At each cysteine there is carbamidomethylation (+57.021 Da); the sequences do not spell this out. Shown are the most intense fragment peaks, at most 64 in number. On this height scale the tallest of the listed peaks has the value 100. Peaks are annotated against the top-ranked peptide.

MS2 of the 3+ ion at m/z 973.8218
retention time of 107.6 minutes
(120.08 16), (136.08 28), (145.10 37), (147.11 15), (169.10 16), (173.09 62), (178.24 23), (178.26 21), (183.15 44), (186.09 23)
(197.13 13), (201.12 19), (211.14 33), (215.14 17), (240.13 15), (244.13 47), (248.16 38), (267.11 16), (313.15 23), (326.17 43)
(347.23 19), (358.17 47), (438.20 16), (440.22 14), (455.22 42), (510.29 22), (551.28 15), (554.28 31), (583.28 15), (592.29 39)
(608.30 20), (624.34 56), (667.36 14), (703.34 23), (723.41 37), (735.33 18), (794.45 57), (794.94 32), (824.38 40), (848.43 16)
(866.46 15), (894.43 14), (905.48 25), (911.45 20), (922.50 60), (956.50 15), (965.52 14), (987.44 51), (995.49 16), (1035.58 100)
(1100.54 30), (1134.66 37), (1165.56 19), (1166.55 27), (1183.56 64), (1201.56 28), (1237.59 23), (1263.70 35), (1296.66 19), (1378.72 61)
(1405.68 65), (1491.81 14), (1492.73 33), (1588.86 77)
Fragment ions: 120.08 = imm. F, 136.08 = imm. Y, 147.11 = y1, 240.13 = internal-PAA, 267.11 = b2, 592.29 = b10-H2O(2+), 608.30 = b5, 703.34 = y13(2+), 735.33 = y6, 824.38 = b7, 848.43 = y7, 987.44 = b8, 995.49 = y8, 1100.54 = b9, 1166.55 = y10, 1183.56 = b10-H2O, 1201.56 = b10, 1237.59 = y11, 1296.66 = b11-H2O, 1405.68 = y13, 1492.73 = y14
Possible sequences:
- EHLEVTDYLTLLSPAAGNFLEEMAQK - almost certain, 99%
Modifications: none; Chemical formula: C130H203N31O43S; Precursor error: +2.2 ppm; Share of listed intensity explained: 30%; Cleavages seen: 14 of 25; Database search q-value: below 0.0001

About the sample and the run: Sample origin: Moorella thermoacetica ATCC 39073. Conditions of this sample: strain: ATCC 39073. Proteins were proteolysed with trypsin. The instrument in this experiment was Orbitrap Fusion Lumos; ions were fragmented by HCD.